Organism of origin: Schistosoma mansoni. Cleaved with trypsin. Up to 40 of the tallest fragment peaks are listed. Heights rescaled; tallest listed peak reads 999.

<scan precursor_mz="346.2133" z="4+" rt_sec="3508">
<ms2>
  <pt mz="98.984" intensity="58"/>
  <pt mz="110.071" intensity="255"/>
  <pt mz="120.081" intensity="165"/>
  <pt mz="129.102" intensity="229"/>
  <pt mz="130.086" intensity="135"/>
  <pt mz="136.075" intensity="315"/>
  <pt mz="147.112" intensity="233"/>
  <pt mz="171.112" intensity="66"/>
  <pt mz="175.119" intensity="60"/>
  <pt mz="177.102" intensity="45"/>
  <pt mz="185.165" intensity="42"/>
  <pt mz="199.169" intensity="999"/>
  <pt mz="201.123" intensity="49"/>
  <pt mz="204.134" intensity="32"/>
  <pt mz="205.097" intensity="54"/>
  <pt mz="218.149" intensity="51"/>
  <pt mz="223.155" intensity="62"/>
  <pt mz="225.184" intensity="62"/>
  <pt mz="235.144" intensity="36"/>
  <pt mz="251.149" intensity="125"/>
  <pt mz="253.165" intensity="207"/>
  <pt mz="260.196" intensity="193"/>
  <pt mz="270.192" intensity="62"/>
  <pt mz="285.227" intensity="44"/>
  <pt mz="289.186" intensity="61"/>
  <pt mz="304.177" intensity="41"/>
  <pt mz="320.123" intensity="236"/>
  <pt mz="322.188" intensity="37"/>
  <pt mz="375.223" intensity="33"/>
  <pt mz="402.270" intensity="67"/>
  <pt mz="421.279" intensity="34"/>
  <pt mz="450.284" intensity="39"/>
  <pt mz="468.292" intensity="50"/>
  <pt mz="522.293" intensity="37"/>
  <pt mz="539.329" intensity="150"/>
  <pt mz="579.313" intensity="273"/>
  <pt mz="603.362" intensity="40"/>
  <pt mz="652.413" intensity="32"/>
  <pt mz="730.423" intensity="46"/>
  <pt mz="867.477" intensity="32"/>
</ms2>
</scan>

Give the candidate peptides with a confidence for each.
IRPTYVIHLAAK 99%

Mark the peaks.
147.112: y1
218.149: y2
289.186: y3
402.270: y4
539.329: y5
652.413: y6
270.192: b2
468.292: b4
730.423: b6
129.102: y1-H2O
130.086: y1-NH3
201.123: y2-NH3
253.165: b2-NH3
175.119: b3-H2O^2
450.284: b4-H2O
322.188: internal HLA
110.071: immonium H
136.075: immonium Y

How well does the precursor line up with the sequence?
The calculated m/z comes out at 346.2133, for an error of 0.0 ppm.

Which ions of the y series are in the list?
y1, y2, y3, y4, y5 and y6.

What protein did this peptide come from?
GDP-L-fucose synthase (A0A3Q0KJX7), residues 59 to 70; number of other genes with the same peptide: 2.

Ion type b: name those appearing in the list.
b2, b4 and b6.